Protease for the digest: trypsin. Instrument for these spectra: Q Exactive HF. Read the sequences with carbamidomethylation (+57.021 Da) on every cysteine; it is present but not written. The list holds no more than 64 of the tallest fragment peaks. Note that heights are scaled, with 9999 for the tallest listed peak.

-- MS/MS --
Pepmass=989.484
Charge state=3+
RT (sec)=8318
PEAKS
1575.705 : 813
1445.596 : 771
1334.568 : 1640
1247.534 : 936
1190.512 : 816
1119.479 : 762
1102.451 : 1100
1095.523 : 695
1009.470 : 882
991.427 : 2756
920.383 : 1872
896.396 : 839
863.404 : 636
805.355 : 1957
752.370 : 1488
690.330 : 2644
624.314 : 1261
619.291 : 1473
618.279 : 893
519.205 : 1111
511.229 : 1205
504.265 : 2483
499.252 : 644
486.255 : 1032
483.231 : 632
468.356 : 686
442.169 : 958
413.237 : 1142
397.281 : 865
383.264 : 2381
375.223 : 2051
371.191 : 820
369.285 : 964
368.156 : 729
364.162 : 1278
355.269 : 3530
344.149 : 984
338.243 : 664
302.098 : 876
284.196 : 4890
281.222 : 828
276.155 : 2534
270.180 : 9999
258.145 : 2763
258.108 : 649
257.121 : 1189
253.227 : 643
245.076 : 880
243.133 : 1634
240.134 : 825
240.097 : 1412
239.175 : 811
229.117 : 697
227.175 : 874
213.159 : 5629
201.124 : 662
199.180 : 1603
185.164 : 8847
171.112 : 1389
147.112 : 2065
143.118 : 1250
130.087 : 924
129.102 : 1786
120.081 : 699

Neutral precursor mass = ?
Taking the proton mass 1.00728 off the m/z and then multiplying by 3 gives 2965.430 Da.

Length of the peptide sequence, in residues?
The peptide is 27 residues long.

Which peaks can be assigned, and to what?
{"y1": 147.112, "y2": 276.155, "y3": 375.223, "y4": 504.265, "y5": 619.291, "y6": 690.330, "y7": 805.355, "y8": 920.383, "y9": 991.427, "y10": 1119.479, "y11": 1190.512, "y12": 1247.534, "y13": 1334.568, "y15": 1575.705, "b2": 213.159, "b3": 270.180, "b4": 383.264, "y1-H2O": 129.102, "y1-NH3": 130.087, "y2-H2O": 258.145, "y4-H2O": 486.255, "y10-NH3": 1102.451, "y14-NH3": 1445.596, "a2": 185.164, "a4": 355.269, "internal-LG-CO": 143.118, "internal-LG": 171.112, "internal-LL-CO": 199.180, "internal-EV-CO": 201.124, "internal-LL": 227.175, "internal-EV": 229.117, "internal-EQ-H2O": 240.097, "internal-LE": 243.133, "internal-DE": 245.076, "internal-EQ": 258.108, "internal-LGL": 284.196, "internal-ADD": 302.098, "internal-PEH": 364.162, "internal-LEQ": 371.191, "internal-LGLL": 397.281, "internal-GLLE": 413.237, "internal-LEQQ": 499.252, "internal-PEHF": 511.229, "internal-PEHFL": 624.314, "internal-PEHFLQ": 752.370, "imm F": 120.081}

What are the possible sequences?
1. VLGLLEQQPEHFLQSGAQADDADEVEK (0.99)

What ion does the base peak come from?
m/z 270.180 is assigned as b3, that is, the first 3 residues (VLG), charge 1+.

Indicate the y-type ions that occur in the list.
y1, y2, y3, y4, y5, y6, y7, y8, y9, y10, y11, y12, y13 and y15.

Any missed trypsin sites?
Missed cleavages: none.

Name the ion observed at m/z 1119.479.
m/z 1119.479 corresponds to y10, i.e. the last 10 residues (QADDADEVEK), charge 1+.